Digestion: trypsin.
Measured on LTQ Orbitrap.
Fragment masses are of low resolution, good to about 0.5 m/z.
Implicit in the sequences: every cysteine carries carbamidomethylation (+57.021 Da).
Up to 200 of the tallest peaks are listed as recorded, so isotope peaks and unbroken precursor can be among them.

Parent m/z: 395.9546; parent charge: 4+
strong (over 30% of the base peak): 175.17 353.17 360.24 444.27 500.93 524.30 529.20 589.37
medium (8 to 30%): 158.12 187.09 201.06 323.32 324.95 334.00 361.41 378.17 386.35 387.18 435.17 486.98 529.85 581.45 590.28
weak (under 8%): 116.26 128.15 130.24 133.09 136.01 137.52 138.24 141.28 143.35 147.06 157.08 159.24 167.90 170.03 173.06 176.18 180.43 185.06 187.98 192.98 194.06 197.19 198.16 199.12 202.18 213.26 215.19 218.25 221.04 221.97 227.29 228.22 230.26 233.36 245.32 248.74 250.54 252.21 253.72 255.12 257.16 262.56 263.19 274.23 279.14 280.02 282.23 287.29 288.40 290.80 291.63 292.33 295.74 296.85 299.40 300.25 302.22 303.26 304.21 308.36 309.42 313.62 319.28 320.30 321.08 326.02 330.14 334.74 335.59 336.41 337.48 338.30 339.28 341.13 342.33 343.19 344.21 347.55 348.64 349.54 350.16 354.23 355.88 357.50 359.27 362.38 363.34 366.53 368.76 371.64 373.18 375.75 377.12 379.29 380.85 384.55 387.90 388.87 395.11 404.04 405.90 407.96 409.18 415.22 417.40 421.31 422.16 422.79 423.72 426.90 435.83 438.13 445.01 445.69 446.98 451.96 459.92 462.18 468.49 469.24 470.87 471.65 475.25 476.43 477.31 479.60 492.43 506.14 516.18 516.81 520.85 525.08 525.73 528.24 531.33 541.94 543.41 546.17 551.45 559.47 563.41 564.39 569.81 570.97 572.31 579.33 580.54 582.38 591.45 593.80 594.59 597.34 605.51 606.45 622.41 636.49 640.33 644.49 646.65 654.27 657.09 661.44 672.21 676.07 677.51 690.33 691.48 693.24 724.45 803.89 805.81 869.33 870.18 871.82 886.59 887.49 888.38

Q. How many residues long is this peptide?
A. Residues: 14.

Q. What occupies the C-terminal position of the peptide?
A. Arginine (R)

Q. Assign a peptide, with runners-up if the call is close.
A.
1) NHAVHISQIGEGYR	very high

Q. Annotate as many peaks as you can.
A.
444.27: b8^2+ or y12^3+
500.93: b9^2+
175.17: y1
524.30: y4
529.20: b10^2+
581.45: y5
323.32: b3
158.12: y1-NH3
563.41: y5-H2O
338.30: y2
198.16: y3^2+
580.54: y10^2+
887.49: b8
582.38: y5 isotope
888.38: b8 isotope

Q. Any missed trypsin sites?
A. Count: 0.

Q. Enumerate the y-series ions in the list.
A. y1, y2, y3, y4, y5 and y10.